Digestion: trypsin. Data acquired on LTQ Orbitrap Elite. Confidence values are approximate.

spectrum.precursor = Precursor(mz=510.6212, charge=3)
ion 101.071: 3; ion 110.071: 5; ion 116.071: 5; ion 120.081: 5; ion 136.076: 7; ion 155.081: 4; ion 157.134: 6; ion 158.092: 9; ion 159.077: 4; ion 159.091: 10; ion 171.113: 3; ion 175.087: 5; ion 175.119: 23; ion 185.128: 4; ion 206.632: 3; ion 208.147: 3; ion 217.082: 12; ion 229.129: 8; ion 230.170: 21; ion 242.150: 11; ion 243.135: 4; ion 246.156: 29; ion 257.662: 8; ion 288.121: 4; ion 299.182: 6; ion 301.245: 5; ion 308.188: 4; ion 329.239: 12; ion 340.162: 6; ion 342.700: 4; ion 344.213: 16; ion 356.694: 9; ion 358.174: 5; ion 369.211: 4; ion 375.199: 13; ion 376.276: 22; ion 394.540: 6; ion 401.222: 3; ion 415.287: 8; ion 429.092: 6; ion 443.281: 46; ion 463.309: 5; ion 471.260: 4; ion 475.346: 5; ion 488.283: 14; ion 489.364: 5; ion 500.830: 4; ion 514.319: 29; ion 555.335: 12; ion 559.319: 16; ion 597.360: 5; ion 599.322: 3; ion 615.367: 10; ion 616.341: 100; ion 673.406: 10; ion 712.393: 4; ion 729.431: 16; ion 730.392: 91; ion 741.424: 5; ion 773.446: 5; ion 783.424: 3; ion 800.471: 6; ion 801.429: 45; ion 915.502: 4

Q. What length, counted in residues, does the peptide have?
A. Residues: 13.

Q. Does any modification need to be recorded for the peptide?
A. Yes, it is modified: a TMT 6/10/11-plex tag on the N-terminus.

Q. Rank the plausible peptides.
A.
* [+229.1629]-NVATDALGALEAR, probability 99%

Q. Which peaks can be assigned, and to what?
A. 157.134 [internal AL-28]; 158.092 [y1-17]; 171.113 [internal VA]; 175.119 [y1]; 185.128 [internal AL]; 217.082 [internal TD]; 229.129 [y2-17]; 230.170 [tag ion]; 242.150 [internal ALG]; 243.135 [internal LE]; 246.156 [y2]; 288.121 [internal ATD]; 344.213 [b1]; 358.174 [y3-17]; 375.199 [y3]; 415.287 [a2]; 443.281 [b2]; 471.260 [y4-17]; 488.283 [y4]; 514.319 [b3]; 559.319 [y5]; 597.360 [b4-18]; 615.367 [b4]; 616.341 [y6]; 729.431 [y7]; 730.392 [b5]; 783.424 [b6-18]; 801.429 [b6]